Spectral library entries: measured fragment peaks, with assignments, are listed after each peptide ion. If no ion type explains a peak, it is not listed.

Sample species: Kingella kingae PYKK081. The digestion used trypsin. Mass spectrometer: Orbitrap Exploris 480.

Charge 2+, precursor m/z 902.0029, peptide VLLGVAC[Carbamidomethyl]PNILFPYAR
• 120.081=8.0 [immonium F]
• 136.076=15.4 [immonium Y]
• 185.165=17.1 [a2]
• 213.160=27.5 [b2]
• 355.272=7.5 [a4]
• 383.265=16.2 [b4]
• 506.273=38.8 [y4]
• 653.336=14.7 [y5]
• 1090.609=95.1 [y9]
• 1250.647=24.6 [y10]
• 1321.676=100.0 [y11]
• 1420.730=10.1 [y12]
• 1477.755=18.9 [y13]
Probability: 99%

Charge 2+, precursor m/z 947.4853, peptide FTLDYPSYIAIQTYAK
• 120.081=15.8 [immonium F]
• 129.102=9.0 [y1-H2O]
• 136.076=23.1 [immonium Y]
• 147.113=9.6 [y1]
• 215.140=7.0 [internal TL]
• 218.149=9.4 [y2]
• 221.129=17.1 [a2]
• 229.120=8.3 [internal LD]
• 231.113=11.7 [b2-H2O]
• 249.124=24.2 [b2]
• 330.167=13.9 [internal TLD]
• 344.196=10.5 [b3-H2O]
• 477.234=19.9 [b4]
• 482.268=7.6 [y4]
• 610.320=10.3 [y5]
• 723.402=10.4 [y6]
• 794.442=21.5 [y7]
• 907.528=7.9 [y8]
• 1070.590=12.2 [y9]
• 1157.618=8.0 [y10]
• 1254.668=100.0 [y11]
• 1417.731=16.1 [y12]
Probability: 99%

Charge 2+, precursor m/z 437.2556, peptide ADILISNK
• 129.102=100.0 [y1-H2O]
• 130.086=24.8 [y1-NH3]
• 147.113=48.8 [y1]
• 159.076=23.6 [a2]
• 187.071=30.0 [b2]
• 261.157=35.2 [y2]
• 348.190=25.4 [y3]
• 461.273=51.0 [y4]
• 574.356=35.0 [y5]
Probability: 99%

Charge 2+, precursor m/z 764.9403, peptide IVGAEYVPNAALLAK
• 129.066=8.7 [internal GA]
• 129.103=7.2 [y1-H2O]
• 136.077=5.9 [immonium Y]
• 147.113=5.5 [y1]
• 157.098=4.4 [internal VG]
• 185.165=48.9 [a2]
• 213.160=20.0 [b2]
• 228.136=4.7 [internal VGA]
• 258.108=9.7 [internal GAE]
• 270.182=21.8 [b3]
• 283.140=9.7 [internal PNA]
• 331.236=3.7 [y3]
• 341.218=3.9 [b4]
• 354.176=10.6 [internal PNAA]
• 357.179=8.7 [internal VGAE]
• 421.171=8.8 [internal GAEY]
• 442.268=5.1 [a5]
• 444.316=8.3 [y4]
• 467.262=14.8 [internal PNAAL]
• 470.260=3.9 [b5]
• 515.358=5.1 [y5]
• 580.345=13.3 [internal PNAALL]
• 633.321=4.1 [b6]
• 797.489=100.0 [y8]
• 896.559=21.7 [y9]
• 1059.621=23.6 [y10]
• 1188.666=8.4 [y11]
• 1316.725=32.0 [y13]
Probability: 99%